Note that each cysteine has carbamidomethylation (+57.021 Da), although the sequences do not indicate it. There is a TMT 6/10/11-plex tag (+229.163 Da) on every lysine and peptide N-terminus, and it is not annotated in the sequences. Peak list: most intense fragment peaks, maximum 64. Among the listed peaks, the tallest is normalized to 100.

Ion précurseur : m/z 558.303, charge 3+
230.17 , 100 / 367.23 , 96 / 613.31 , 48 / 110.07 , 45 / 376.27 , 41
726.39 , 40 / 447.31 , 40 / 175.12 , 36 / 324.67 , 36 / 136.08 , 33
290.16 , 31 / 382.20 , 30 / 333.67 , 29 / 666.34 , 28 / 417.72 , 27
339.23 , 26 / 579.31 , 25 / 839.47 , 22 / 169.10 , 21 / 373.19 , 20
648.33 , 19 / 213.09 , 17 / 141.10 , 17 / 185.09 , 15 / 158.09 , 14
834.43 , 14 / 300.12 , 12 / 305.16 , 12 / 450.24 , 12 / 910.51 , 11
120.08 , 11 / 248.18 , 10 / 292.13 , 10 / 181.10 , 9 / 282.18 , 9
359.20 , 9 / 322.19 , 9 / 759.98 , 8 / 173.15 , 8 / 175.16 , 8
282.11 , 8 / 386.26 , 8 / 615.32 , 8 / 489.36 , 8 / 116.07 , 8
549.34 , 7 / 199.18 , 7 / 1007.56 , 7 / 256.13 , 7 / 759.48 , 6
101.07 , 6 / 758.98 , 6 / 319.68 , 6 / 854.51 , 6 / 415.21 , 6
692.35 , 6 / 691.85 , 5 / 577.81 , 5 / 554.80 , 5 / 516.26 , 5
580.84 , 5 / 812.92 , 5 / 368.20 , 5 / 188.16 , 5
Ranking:
1. HPDSPALLYQFR, near certain
Molecular formula: C75[13C]4H118N19[15N]O20 | Intensity explained: 78% | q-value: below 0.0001 | Protein match: Actin-related protein 8 (Actr8, Q8R2S9) | Protein positions: 369-380 | Organism: Mus musculus | Observed mass: 1671.887 Da | Residues whose order the peaks leave open: P2-D3
Peak assignments: y1 +R 175.12, y2 +F 322.19, y3 +Q 450.24, y4 +Y 613.31, y5 +L 726.39, y6 +L 839.47, y7 +A 910.51, y8 +P 1007.56, b1 +H 367.23, b3 +PD 579.31, b3++ 290.16, b4 +S 666.34, b4++ 333.67, b5++ +P 382.20, b6 +A 834.43, b6++ 417.72, y1-NH3 158.09, y2-NH3 305.16, b4-H2O 648.33, b4-H2O++ 324.67, b5-H2O++ 373.19, a1 339.23, int. PA-CO 141.10, int. PA 169.10, int. SP 185.09, int. PD 213.09, int. SPA 256.13, int. PDS-H2O 282.11, int. PAL 282.18, int. YQ 292.13, int. PDS 300.12, imm. Q 101.07, imm. H 110.07, imm. F 120.08, imm. Y 136.08, cleaved tag 230.17

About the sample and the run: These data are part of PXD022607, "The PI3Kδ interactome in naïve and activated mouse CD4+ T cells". Sample: Mus musculus. Recorded for this sample: material: CD4+ T cell blasts; extract: streptavidin affinity purification; mixed: p110δ-AviTag vs control pull-down, unstimulated vs TCR-stimulated. Enzymatic digestion was performed using trypsin. MS instrument: Q Exactive Plus | fragmentation: HCD.